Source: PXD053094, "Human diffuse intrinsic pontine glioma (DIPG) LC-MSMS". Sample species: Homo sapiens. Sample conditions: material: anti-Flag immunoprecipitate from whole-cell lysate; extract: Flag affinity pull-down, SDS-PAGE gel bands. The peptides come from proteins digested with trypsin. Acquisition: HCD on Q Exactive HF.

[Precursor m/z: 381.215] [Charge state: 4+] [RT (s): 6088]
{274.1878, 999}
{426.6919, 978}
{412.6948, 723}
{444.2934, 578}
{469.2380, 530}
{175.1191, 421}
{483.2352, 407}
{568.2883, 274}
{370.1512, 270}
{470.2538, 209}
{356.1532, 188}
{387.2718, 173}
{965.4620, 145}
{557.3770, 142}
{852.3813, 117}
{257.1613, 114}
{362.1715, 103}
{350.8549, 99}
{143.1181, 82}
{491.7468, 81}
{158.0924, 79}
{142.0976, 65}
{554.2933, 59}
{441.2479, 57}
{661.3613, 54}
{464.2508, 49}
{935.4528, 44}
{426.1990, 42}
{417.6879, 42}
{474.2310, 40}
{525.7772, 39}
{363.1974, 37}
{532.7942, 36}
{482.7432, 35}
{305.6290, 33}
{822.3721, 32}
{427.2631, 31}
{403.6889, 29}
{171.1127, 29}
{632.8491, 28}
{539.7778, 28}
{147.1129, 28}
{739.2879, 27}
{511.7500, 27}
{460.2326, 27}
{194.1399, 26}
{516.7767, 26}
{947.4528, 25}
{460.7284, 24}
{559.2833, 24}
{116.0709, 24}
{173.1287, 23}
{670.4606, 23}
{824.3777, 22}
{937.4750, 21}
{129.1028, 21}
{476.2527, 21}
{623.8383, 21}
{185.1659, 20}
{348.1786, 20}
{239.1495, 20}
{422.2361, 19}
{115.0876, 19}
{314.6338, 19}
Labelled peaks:
158.0924	y1-NH3
173.1287	a2
175.1191	y1
194.1399	y3++
257.1613	y2-NH3
274.1878	y2
387.2718	y3
427.2631	y4-NH3
444.2934	y4
476.2527	y8++
532.7942	y9++
557.3770	y5
632.8491	y11++
661.3613	y12++
670.4606	y6
824.3777	a8
852.3813	b8
947.4528	b9-H2O
965.4620	b9
Proposed sequence: ISGSILNELIGLVR + a calcium ion in place of two protons (+37.947 Da) (site open) (0.90)
Source protein: Cullin-associated NEDD8-dissociated protein 1 (CAND1, Q86VP6) | Position in protein: 730-743 | Protein's organism: Homo sapiens | Neutral mass: 1520.831 Da